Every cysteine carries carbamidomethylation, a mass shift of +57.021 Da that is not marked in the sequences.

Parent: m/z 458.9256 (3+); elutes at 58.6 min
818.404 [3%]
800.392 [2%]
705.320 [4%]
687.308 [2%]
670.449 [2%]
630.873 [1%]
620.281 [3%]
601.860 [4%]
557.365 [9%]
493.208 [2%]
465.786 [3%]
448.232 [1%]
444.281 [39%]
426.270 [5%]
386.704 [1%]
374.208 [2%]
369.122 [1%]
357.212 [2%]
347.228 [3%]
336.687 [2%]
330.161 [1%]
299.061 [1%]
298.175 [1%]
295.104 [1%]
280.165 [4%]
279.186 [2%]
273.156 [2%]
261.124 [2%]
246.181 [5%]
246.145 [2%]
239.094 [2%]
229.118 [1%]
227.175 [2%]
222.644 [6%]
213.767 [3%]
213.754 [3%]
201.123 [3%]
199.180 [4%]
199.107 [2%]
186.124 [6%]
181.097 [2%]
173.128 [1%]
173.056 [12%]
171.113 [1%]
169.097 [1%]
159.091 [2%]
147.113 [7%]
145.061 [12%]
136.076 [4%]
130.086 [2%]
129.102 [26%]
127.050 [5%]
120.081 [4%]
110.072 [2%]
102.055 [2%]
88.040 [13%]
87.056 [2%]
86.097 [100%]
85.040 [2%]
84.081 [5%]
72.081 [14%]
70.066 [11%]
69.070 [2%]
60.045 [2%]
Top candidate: DGSGKPYILPTVK (prob. 0.99)
Precursor mass error: -0.4 ppm
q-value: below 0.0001
From protein: Aspartate aminotransferase (CNAG_06088, J9W2G0)
Residues: 68-80
Observed mass: 1373.755 Da
Order not fixed by the main ion series: D1-G2, S3-K5, P6-Y7
Marked peaks: 60.05 -> immonium S, 70.07 -> immonium P, 72.08 -> immonium V, 84.08 -> immonium K-NH3, 86.10 -> immonium L/I, 88.04 -> a1, 129.10 -> y1-H2O, 130.09 -> y1-NH3, 136.08 -> immonium Y, 145.06 -> a2, 147.11 -> y1, 171.11 -> int(PT-CO), 173.06 -> b2, 173.13 -> int(TV-CO), 181.10 -> int(PT-H2O), 186.12 -> int(GK), 199.11 -> int(PT), 199.18 -> int(IL-CO), 201.12 -> int(TV), 222.64 -> y4++, 227.18 -> int(IL), 246.18 -> y2, 261.12 -> int(PY), 273.16 -> int(SGK), 279.19 -> y5++, 280.17 -> int(PTV-H2O), 298.18 -> int(PTV), 347.23 -> y3, 374.21 -> int(PYI), 426.27 -> y4-H2O, 444.28 -> y4, 465.79 -> y8++, 557.37 -> y5, 601.86 -> y11++, 670.45 -> y6, 687.31 -> b7-H2O, 705.32 -> b7, 800.39 -> b8-H2O, 818.40 -> b8

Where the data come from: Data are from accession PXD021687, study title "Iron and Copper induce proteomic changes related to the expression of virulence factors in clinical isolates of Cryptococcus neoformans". The sample was prepared from Cryptococcus neoformans VNI. Recorded for this sample: strain: clinical isolate 2807 (VNI); material: cytoplasmic protein extract of yeast cells; medium: minimal medium. The proteins were cleaved with trypsin. These spectra were measured on Q Exactive HF.